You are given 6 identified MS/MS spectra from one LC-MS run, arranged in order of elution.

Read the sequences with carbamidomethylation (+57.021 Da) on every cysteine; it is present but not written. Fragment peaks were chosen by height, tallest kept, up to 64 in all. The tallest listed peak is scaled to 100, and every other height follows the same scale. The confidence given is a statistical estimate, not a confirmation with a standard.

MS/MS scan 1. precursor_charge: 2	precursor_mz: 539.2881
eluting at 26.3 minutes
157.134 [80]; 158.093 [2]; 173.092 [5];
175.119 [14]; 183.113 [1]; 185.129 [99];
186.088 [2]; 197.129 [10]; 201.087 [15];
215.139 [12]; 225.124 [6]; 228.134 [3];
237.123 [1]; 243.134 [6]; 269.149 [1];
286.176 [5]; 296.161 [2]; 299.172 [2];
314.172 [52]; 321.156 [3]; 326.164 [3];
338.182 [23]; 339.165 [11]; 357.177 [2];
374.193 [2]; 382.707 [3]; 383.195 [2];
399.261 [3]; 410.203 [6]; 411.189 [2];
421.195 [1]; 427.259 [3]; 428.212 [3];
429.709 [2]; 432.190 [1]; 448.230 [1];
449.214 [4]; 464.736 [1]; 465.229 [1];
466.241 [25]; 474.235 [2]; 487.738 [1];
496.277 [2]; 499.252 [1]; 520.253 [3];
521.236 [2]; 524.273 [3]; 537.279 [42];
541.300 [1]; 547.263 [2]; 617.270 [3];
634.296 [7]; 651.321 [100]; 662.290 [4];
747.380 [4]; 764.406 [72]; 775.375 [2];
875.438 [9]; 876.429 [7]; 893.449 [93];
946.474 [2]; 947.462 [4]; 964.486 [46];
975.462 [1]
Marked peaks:
* 175.12 = y1 +R
* 338.18 = y2 +Y
* 466.24 = y3 +Q
* 537.28 = y4 +A
* 651.32 = y5 +N
* 326.16 = y5++
* 764.41 = y6 +L
* 382.71 = y6++
* 893.45 = y7 +E
* 964.49 = y8 +A
* 185.13 = b2 +LA
* 314.17 = b3 +E
* 427.26 = b4 +L
* 541.30 = b5 +N
* 158.09 = y1-NH3
* 321.16 = y2-NH3
* 448.23 = y3-H2O
* 449.21 = y3-NH3
* 520.25 = y4-NH3
* 634.30 = y5-NH3
* 747.38 = y6-NH3
* 374.19 = y6-NH3++
* 875.44 = y7-H2O
* 876.43 = y7-NH3
* 946.47 = y8-H2O
* 947.46 = y8-NH3
* 474.24 = y8-NH3++
* 296.16 = b3-H2O
* 524.27 = b5-NH3
* 157.13 = a2
* 286.18 = a3
* 399.26 = a4
* 173.09 = int AE-CO
* 186.09 = int NA
* 201.09 = int AE
* 215.14 = int EL-CO
* 225.12 = int EL-H2O
* 228.13 = int LN
* 243.13 = int EL
* 299.17 = int LNA
* 339.17 = int ELN-H2O
* 357.18 = int ELN
* 428.21 = int AELN
Candidates:
1. LAELNAQYR, 99%
Mods: none; Explained intensity: 94%

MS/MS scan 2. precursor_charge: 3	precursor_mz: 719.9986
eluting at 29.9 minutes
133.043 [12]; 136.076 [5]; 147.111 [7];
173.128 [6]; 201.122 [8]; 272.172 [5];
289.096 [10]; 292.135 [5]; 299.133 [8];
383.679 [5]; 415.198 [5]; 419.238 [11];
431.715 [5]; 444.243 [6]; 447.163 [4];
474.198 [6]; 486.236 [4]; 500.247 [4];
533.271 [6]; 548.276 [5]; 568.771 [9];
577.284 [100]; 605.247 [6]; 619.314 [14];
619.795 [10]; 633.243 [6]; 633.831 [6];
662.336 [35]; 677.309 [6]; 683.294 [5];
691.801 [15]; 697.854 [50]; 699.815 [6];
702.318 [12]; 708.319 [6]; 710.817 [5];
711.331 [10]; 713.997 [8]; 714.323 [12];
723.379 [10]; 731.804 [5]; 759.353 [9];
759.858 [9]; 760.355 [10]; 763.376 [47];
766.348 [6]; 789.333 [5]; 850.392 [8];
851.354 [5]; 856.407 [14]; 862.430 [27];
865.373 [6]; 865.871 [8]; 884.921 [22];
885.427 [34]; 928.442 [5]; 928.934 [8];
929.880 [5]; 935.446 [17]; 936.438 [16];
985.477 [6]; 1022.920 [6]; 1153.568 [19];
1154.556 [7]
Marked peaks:
* 862.43 = y9
* 431.72 = y9++
* 500.25 = y10++ +H
* 1153.57 = y12 +PG
* 577.28 = y12++
* 633.83 = y13++ +I
* 662.34 = y14++ +G
* 697.85 = y15++ +A
* 763.38 = y16++ +M
* 856.41 = y17++ +W
* 884.92 = y18++ +G
* 935.45 = y19++ +T
* 677.31 = y20+++ +C
* 289.10 = b3 +GAC
* 447.16 = b5 +TG
* 633.24 = b6 +W
* 568.77 = y12-NH3++
* 605.25 = a6
* 714.00 = prec-H2O+++
* 714.32 = prec-NH3+++
* 133.04 = imm C(cam)
* 885.43 = y18++ isotope
Candidates:
1. GACTGWMAGIPGHPGHNGAPGR, 90%
Mods: only the fixed ones; Explained intensity: 60%

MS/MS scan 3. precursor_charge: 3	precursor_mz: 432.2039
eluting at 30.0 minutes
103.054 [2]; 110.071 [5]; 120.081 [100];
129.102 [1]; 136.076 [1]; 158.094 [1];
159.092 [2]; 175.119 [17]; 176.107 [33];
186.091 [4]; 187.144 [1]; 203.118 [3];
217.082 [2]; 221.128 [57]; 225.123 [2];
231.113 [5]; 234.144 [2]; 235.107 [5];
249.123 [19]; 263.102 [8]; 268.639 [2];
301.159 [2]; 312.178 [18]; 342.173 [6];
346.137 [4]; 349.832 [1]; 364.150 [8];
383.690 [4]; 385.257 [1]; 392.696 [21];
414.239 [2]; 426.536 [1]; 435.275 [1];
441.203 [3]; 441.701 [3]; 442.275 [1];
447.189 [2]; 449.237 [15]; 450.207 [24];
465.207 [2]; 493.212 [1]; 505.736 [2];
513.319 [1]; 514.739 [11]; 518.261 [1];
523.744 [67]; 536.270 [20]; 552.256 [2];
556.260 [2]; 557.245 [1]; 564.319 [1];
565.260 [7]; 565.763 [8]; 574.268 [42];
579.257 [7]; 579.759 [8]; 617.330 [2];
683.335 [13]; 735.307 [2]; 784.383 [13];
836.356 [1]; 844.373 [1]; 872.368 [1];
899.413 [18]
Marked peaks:
* 175.12 = y1 +R
* 312.18 = y2 +H
* 449.24 = y3 +H
* 225.12 = y3++
* 536.27 = y4 +S
* 268.64 = y4++
* 683.34 = y5 +F
* 342.17 = y5++
* 784.38 = y6 +T
* 392.70 = y6++
* 899.41 = y7 +D
* 450.21 = y7++
* 523.74 = y8++ +F
* 574.27 = y9++ +T
* 249.12 = b2 +FT
* 158.09 = y1-NH3
* 518.26 = y4-H2O
* 383.69 = y6-H2O++
* 441.20 = y7-H2O++
* 441.70 = y7-NH3++
* 514.74 = y8-H2O++
* 565.26 = y9-H2O++
* 231.11 = b2-H2O
* 493.21 = b4-H2O
* 221.13 = a2
* 217.08 = int DT
* 235.11 = int FS
* 263.10 = int FD
* 346.14 = int TFD-H2O
* 364.15 = int TFD
* 110.07 = imm H
* 120.08 = imm F
* 565.76 = y9-H2O++ isotope
Candidates:
1. FTFDTFSHHR, 99%
Mods: none; Explained intensity: 85%

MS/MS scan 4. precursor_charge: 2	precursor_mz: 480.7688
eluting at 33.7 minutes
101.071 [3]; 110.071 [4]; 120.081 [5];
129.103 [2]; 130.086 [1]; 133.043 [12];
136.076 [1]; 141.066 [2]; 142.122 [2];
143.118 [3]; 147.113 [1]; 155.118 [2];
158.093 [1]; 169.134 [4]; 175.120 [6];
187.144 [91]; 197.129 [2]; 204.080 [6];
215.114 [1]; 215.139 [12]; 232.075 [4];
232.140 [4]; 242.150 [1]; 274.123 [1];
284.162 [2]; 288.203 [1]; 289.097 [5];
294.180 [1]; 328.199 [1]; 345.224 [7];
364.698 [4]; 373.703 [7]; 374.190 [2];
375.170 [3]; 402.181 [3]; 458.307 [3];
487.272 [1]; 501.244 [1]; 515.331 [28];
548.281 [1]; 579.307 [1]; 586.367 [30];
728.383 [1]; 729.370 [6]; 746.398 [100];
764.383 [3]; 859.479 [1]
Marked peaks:
* 175.12 = y1 +R
* 232.14 = y2 +G
* 345.22 = y3 +L
* 458.31 = y4 +L
* 515.33 = y5 +G
* 586.37 = y6 +A
* 746.40 = y7 +C
* 373.70 = y7++
* 859.48 = y8 +I
* 215.14 = b2 +TI
* 375.17 = b3 +C
* 158.09 = y1-NH3
* 215.11 = y2-NH3
* 328.20 = y3-NH3
* 729.37 = y7-NH3
* 197.13 = b2-H2O
* 187.14 = a2
* 204.08 = int CA-CO
* 232.08 = int CA
* 242.15 = int AGL
* 274.12 = int IC
* 289.10 = int CAG
* 402.18 = int ICAG
* 133.04 = imm C(cam)
Candidates:
1. TICAGLLGR, 99%
Mods: only the fixed ones; Explained intensity: 87%

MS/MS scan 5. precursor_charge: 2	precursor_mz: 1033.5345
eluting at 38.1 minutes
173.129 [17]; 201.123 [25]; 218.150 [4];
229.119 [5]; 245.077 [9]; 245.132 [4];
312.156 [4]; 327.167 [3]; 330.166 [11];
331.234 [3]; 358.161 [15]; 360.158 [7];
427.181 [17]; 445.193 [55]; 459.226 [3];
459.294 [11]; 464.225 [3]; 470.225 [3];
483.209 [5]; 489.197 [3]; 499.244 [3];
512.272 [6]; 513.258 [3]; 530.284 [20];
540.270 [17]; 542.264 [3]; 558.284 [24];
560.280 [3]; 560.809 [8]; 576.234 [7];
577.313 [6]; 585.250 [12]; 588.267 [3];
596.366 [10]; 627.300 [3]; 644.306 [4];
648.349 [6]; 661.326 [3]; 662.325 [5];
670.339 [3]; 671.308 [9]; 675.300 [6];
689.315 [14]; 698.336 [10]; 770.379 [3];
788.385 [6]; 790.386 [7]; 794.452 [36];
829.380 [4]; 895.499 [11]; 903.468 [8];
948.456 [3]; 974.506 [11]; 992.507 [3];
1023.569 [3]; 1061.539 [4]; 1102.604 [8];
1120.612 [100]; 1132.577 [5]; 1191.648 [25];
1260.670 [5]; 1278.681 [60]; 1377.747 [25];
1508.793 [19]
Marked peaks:
* 218.15 = y2 +AK
* 331.23 = y3 +L
* 459.29 = y5 +GA
* 794.45 = y8 +PTH
* 895.50 = y9 +T
* 1120.61 = y11 +PQ
* 560.81 = y11++
* 1191.65 = y12 +A
* 1278.68 = y13 +S
* 1377.75 = y14 +V
* 1508.79 = y15 +M
* 201.12 = b2 +SL
* 330.17 = b3 +E
* 445.19 = b4 +D
* 689.32 = b6 +IM
* 788.39 = b7 +V
* 1102.60 = y11-H2O
* 1260.67 = y13-H2O
* 312.16 = b3-H2O
* 427.18 = b4-H2O
* 540.27 = b5-H2O
* 671.31 = b6-H2O
* 770.38 = b7-H2O
* 173.13 = a2
* 661.33 = a6
* 229.12 = int DI
* 245.08 = int ED
* 245.13 = int IM
* 327.17 = int PQT
* 358.16 = int LED
* 360.16 = int DIM
* 459.23 = int DIMV
* 464.23 = int PTHGA
* 577.31 = int PTHGAL
* 662.33 = int PQTPTH
Candidates:
1. SLEDIMVSAPQTPTHGALAK, 99%
Mods: none; Explained intensity: 75%

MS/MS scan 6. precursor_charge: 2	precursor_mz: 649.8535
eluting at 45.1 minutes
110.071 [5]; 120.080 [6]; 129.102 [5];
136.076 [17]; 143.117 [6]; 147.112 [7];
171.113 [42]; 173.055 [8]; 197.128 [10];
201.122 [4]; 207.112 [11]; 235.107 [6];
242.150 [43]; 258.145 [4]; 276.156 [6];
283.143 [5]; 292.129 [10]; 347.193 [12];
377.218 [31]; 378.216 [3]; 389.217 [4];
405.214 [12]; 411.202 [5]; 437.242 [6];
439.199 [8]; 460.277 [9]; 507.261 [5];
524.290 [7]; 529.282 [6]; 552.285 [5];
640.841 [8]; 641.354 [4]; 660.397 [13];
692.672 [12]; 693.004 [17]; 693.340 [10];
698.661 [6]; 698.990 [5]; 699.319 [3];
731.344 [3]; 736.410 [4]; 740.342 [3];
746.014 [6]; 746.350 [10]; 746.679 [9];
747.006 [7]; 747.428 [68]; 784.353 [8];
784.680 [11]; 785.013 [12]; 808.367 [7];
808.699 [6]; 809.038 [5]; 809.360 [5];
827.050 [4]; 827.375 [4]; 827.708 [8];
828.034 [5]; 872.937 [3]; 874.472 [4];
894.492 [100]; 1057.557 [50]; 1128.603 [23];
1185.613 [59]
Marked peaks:
* 147.11 = y1 +K
* 276.16 = y2 +E
* 347.19 = y3 +A
* 460.28 = y4 +L
* 660.40 = y6 +SI
* 747.43 = y7 +S
* 894.49 = y8 +F
* 1057.56 = y9 +Y
* 529.28 = y9++
* 1128.60 = y10 +A
* 1185.61 = y11 +G
* 171.11 = b2 +IG
* 242.15 = b3 +A
* 405.21 = b4 +Y
* 552.29 = b5 +F
* 129.10 = y1-H2O
* 258.15 = y2-H2O
* 143.12 = a2
* 377.22 = a4
* 524.29 = a5
* 201.12 = int SI
* 207.11 = int AY-CO
* 235.11 = int AY
* 292.13 = int GAY
* 439.20 = int GAYF
* 120.08 = imm F
* 136.08 = imm Y
Candidates:
1. IGAYFSSILAEK, 99%
Mods: none; Explained intensity: 70%

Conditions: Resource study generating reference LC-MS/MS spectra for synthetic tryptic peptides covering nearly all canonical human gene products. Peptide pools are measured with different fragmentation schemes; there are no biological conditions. The sample: run type: standard. Fragmentation: HCD. Source: synthetic peptides.